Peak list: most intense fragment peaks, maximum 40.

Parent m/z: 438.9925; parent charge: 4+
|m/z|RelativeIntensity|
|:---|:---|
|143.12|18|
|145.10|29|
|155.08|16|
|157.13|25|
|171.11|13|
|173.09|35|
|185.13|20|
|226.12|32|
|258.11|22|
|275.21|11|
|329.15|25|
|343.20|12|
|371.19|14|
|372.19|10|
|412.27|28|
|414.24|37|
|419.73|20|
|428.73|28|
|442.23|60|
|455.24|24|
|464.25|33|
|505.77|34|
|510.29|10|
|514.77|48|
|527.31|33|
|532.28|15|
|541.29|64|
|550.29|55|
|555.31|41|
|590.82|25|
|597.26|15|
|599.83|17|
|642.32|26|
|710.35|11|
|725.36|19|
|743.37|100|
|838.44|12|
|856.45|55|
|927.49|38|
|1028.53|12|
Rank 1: IAAEGIVATALTDDHKK - 0.99
Theoretical neutral mass: 1751.9418 Da
Error: -0.5 ppm
Matched intensity: 90%
Backbone bonds with an ion: 11 of 16
Order not shown by the fragments: I1-A2, A3-G5
Ions assigned:
y_2	275.21
y_3	412.27
y_5	642.32
y_6	743.37
y_6^2	372.19
y_7	856.45
y_7^2	428.73
y_8	927.49
y_8^2	464.25
y_9	1028.53
y_9^2	514.77
y_10^2	550.29
y_11^2	599.83
b_2	185.13
b_5	442.23
b_6	555.31
y_6-H2O	725.36
y_7-H2O	838.44
y_7-H2O^2	419.73
y_8-H2O^2	455.24
y_9-H2O^2	505.77
y_10-H2O^2	541.29
y_11-H2O^2	590.82
a_2	157.13
a_5	414.24
internal GI-CO	143.12
internal AT-CO	145.10
internal AT-H2O	155.08
internal GI	171.11
internal AT	173.09
internal AEG	258.11
internal AAEG	329.15
internal VATA	343.20
internal AEGI	371.19

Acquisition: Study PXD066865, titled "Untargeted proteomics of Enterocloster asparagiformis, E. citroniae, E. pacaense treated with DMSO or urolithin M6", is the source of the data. Sample details: material: cell lysate; treatment: vehicle (DMSO); time: 4 h. Digestion enzyme: trypsin. The experiment used Orbitrap Fusion as its mass spectrometer.